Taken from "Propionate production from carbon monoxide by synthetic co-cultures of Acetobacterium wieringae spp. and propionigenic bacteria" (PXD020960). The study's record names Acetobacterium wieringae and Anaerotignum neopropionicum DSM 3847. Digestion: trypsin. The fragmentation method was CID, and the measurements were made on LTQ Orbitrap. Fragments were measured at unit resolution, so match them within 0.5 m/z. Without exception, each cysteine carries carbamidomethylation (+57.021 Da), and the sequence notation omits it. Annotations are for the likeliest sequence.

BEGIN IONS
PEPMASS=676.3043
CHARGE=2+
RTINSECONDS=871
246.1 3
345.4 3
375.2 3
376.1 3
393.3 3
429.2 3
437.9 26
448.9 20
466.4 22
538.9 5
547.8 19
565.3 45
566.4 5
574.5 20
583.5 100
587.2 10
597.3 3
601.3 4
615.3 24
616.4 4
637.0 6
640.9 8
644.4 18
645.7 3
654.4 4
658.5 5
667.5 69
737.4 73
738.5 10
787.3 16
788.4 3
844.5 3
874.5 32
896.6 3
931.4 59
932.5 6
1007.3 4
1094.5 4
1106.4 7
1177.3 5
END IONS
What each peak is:
246.1: y2+ +AR
345.4: y3+ +V
565.3: y5+ +GY
737.4: y7+ +GD
874.5: y8+ +H
437.9: y8++
931.4: y9+ +G
466.4: y9++
1094.5: y10+ +Y
547.8: y10++
583.5: y11++ +A
640.9: y12++ +D
615.3: b6+
787.3: b8+ +GD
844.5: b9+ +G
1007.3: b10+ +Y
1106.4: b11+ +V
574.5: y11-H2O++
597.3: b6-H2O+
654.4: b7-H2O+
393.3: a4+
587.2: a6+
667.5: prec-H2O++
566.4: y5+ isotope
616.4: b6+ isotope
738.5: y7+ isotope
788.4: b8+ isotope
932.5: y9+ isotope
Interpretation: ADAYGHGDGYVAR (secure, 99%)
Modifications: none
Calculated monoisotopic mass: 1350.5953 Da
Backbone bonds with an ion: 10 of 12
Protein match: Alanine racemase (alr, A0A136WFE8)